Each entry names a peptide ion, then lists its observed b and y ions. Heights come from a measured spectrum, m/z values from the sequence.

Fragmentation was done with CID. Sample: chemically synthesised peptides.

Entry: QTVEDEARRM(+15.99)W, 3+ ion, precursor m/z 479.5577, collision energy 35
205.097	13	y1
230.114	3	b2
329.182	1	b3
332.671	3	y4++
352.133	2	y2
368.190	49	y5++
432.711	77	y6++
458.225	23	b4
465.220	5	b8++
490.224	74	y7++
508.234	3	y3
543.270	1	b9++
554.746	100	y8++
573.251	3	b5
604.280	54	y9++
616.788	38	b10++
654.804	9	y10++
664.335	1	y4
702.294	1	b6
735.372	1	y5
773.331	1	b7
864.414	1	y6

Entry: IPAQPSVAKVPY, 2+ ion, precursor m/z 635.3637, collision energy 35
182.081	1	y1
211.144	1	b2
279.134	82	y2
282.181	1	b3
378.202	9	y3
382.221	3	y7++
410.240	13	b4
430.747	5	y8++
446.766	1	b9++
496.300	13	b10++
506.297	2	y4
507.293	1	b5
530.295	1	y10++
544.827	10	b11++
577.334	3	y5
578.822	18	y11++
594.325	1	b6
676.403	1	y6
693.393	4	b7
763.435	2	y7
764.430	5	b8
860.488	27	y8
892.525	17	b9
988.546	1	y9
991.594	100	b10
1059.583	3	y10
1088.646	1	b11
1156.636	1	y11

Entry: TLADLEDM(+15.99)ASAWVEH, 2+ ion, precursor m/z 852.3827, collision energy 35
285.119	8	y2
286.176	5	b3
384.188	63	y3
400.190	1	y7++
401.203	14	b4
514.287	22	b5
531.221	2	y9++
570.267	100	y4
595.743	3	y10++
641.304	54	y5
643.330	31	b6
652.285	11	y11++
709.798	11	y12++
728.336	70	y6
745.317	62	y13++
758.357	22	b7
799.373	46	y7
905.392	12	b8
946.409	28	y8
976.429	27	b9
1061.436	95	y9
1063.461	47	b10
1134.498	35	b11
1190.478	81	y10
1303.562	46	y11
1320.578	42	b12
1418.589	20	y12
1419.646	39	b13
1489.626	13	y13
1548.689	12	b14

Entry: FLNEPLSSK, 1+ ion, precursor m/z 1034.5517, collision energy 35
321.177	6	y3
375.203	2	b3
434.261	2	y4
504.245	6	b4
531.314	100	y5
601.298	3	b5
660.356	11	y6
714.382	10	b6
774.399	25	y7
801.414	12	b7
887.483	3	y8
888.446	13	b8

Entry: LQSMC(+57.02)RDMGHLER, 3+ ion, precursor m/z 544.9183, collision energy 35
175.119	6	y1
209.126	1	y3++
242.150	11	b2
277.656	4	y4++
304.162	3	y2
306.167	2	y5++
329.182	4	b3
371.687	12	y6++
417.246	9	y3
429.200	2	y7++
446.194	4	b7++
460.222	9	b4
507.251	11	y8++
511.714	18	b8++
540.225	3	b9++
554.305	3	y4
587.266	6	y9++
608.755	3	b10++
611.326	8	y5
620.253	3	b5
652.786	10	y10++
665.297	3	b11++
696.302	100	y11++
729.818	6	b12++
742.366	4	y6
760.332	13	y12++
776.354	2	b6
857.393	2	y7
891.381	5	b7
1022.422	1	b8
1079.443	1	b9
1329.586	1	b11

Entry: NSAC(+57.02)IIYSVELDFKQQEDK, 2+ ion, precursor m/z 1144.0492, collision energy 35
391.182	3	y3
433.150	7	b4
519.241	10	y4
546.234	8	b5
640.312	1	y10++
647.299	18	y5
659.318	13	b6
689.846	3	y11++
733.362	3	y12++
775.394	22	y6
820.903	3	b14++
822.381	11	b7
871.436	12	y14++
884.932	3	b15++
909.413	9	b8
922.463	94	y7
927.978	11	y15++
948.962	5	b16++
1007.993	41	y16++
1008.482	41	b9
1013.483	11	b17++
1037.490	61	y8
1043.512	31	y17++
1070.996	17	b18++
1087.028	12	y18++
1150.574	15	y9
1250.609	12	b11
1279.616	66	y10
1365.635	18	b12
1378.685	34	y11
1465.717	99	y12
1512.704	8	b13
1628.780	100	y13
1640.799	5	b14
1741.864	44	y14
1768.857	12	b15
1854.948	10	y15
1896.916	6	b16

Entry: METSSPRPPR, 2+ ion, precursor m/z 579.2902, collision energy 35
175.119	5	y1
261.090	11	b2
272.172	2	y2
311.693	7	y5++
355.209	6	y6++
362.138	5	b3
369.224	33	y3
395.182	1	b7++
398.725	4	y7++
449.170	100	b4
449.249	100	y8++
492.234	1	b9++
513.770	5	y9++
525.326	4	y4
536.202	3	b5
622.378	7	y5
633.255	1	b6
709.410	3	y6
789.356	33	b7
796.442	3	y7
886.409	1	b8
897.490	4	y8
983.461	3	b9
1026.533	1	y9

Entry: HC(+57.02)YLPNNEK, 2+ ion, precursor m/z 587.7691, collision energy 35
276.155	2	y2
298.097	50	b2
336.152	1	b5++
357.693	1	y6++
390.198	4	y3
393.174	1	b6++
439.224	1	y7++
450.195	2	b7++
461.160	14	b3
504.241	3	y4
514.716	5	b8++
519.240	17	y8++
574.244	57	b4
601.294	68	y5
671.297	1	b5
714.378	33	y6
785.340	6	b6
877.441	100	y7
899.383	7	b7
1028.425	14	b8
1037.472	52	y8

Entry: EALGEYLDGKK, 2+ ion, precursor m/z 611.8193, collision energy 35
201.087	10	b2
275.208	1	y2
314.171	5	b3
332.229	22	y3
362.205	1	y6++
371.193	5	b4
426.727	1	y7++
447.256	18	y4
455.237	23	y8++
500.235	5	b5
511.779	100	y9++
538.767	1	b10++
547.298	33	y10++
560.340	21	y5
663.298	4	b6
723.404	59	y6
776.383	4	b7
852.446	20	y7
891.409	16	b8
909.468	85	y8
948.431	1	b9
1022.552	24	y9
1076.526	11	b10
1093.589	1	y10

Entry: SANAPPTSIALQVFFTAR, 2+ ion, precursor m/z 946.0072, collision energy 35
273.119	1	b3
344.156	2	b4
347.204	1	y3
441.209	1	b5
494.272	4	y4
538.262	1	b6
583.340	1	y10++
639.310	2	b7
641.341	8	y5
677.380	1	y12++
725.906	1	y13++
726.342	2	b8
740.409	5	y6
774.433	100	y14++
809.951	4	y15++
839.426	4	b9
866.973	2	y16++
868.468	5	y7
902.491	3	y17++
910.463	4	b10
981.552	4	y8
1023.547	2	b11
1052.589	10	y9
1151.605	2	b12
1165.673	4	y10
1250.674	4	b13
1252.705	3	y11
1353.753	1	y12
1397.742	3	b14
1450.805	5	y13
1544.811	1	b15
1547.858	16	y14
1618.895	1	y15
1645.858	1	b16
1716.896	1	b17
1803.975	1	y17

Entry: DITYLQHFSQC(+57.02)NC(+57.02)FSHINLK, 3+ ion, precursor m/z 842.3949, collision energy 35
244.166	1	y4++
260.197	3	y2
330.166	6	b3
356.211	2	y6++
374.240	22	y3
429.745	3	y7++
436.219	2	b7++
487.324	11	y4
493.229	15	b4
509.753	3	b8++
509.761	3	y8++
553.269	3	b9++
566.782	3	y9++
606.313	15	b5
617.299	7	b10++
624.383	20	y5
646.797	12	y10++
697.314	5	b11++
710.827	11	y11++
711.415	37	y6
734.372	12	b6
754.335	28	b12++
754.343	28	y12++
827.877	35	y13++
834.351	53	b13++
858.483	26	y7
871.431	10	b7
896.406	78	y14++
907.885	1	b14++
960.436	37	y15++
1016.978	100	y16++
1018.499	41	b8
1018.514	41	y8
1019.930	12	b16++
1076.472	33	b17++
1105.531	11	b9
1132.557	21	y9
1190.036	35	b19++
1233.590	11	b10
1292.587	7	y10
1654.746	1	y13
1667.694	1	b13
1814.762	1	b14

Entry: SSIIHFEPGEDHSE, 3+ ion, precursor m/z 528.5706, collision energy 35
175.071	7	b2
186.579	1	y3++
235.092	2	y2
244.093	1	y4++
288.155	3	b3
308.614	1	y5++
337.125	1	y6++
343.187	1	b6++
372.151	1	y3
385.651	83	y7++
401.239	1	b4
407.708	36	b7++
450.173	1	y8++
456.235	7	b8++
484.745	3	b9++
487.178	6	y4
523.707	1	y9++
538.298	3	b5
549.267	4	b10++
592.236	8	y10++
606.780	1	b11++
616.221	4	y5
648.778	52	y11++
673.242	9	y6
675.310	3	b12++
685.367	2	b6
705.320	100	y12++
718.826	1	b13++
748.836	11	y13++
770.295	51	y7
814.409	41	b7
899.338	1	y8
968.484	1	b9
1046.406	1	y9
1183.465	1	y10

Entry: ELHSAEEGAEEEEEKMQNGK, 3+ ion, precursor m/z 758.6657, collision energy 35
234.116	2	b4++
243.134	7	b2
289.142	5	y5++
318.177	9	y3
334.156	20	b6++
353.189	19	y6++
380.193	18	b3
427.188	9	b8++
446.236	10	y4
462.707	6	b9++
467.225	8	b4
482.232	12	y8++
527.228	8	b10++
538.262	17	b5
546.753	18	y9++
577.276	34	y5
611.274	36	y10++
656.270	11	b12++
667.305	19	b6
675.796	33	y11++
705.371	42	y6
711.314	19	y12++
720.792	18	b13++
785.313	5	b14++
796.347	16	b7
834.414	14	y7
849.360	2	b15++
853.369	6	b8
868.868	85	y15++
904.386	100	y16++
924.406	18	b9
963.456	19	y8
978.910	12	b17++
1016.432	33	y18++
1035.932	43	b18++
1053.448	10	b10
1072.974	15	y19++
1092.499	11	y9
1182.491	6	b11
1221.542	7	y10
1311.534	6	b12
1440.576	2	b13
1478.643	1	y13
1569.619	2	b14

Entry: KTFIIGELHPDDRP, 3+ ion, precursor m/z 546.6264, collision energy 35
189.113	1	b3++
194.103	1	y3++
230.150	4	b2
272.172	8	y2
300.143	7	y5++
302.197	2	b5++
368.672	7	y6++
377.218	5	b3
387.199	18	y3
395.229	5	b7++
425.214	21	y7++
489.736	20	y8++
490.302	18	b4
502.226	24	y4
518.246	45	y9++
520.300	30	b9++
574.788	23	y10++
599.278	54	y5
603.386	7	b5
626.340	14	b11++
631.330	15	y11++
660.408	3	b6
683.854	13	b12++
704.865	30	y12++
736.337	13	y6
755.388	100	y13++
761.904	19	b13++
789.451	12	b7
849.421	6	y7
902.535	8	b8
978.464	4	y8
1035.485	4	y9
1039.594	2	b9
1148.569	1	y10
1261.654	1	y11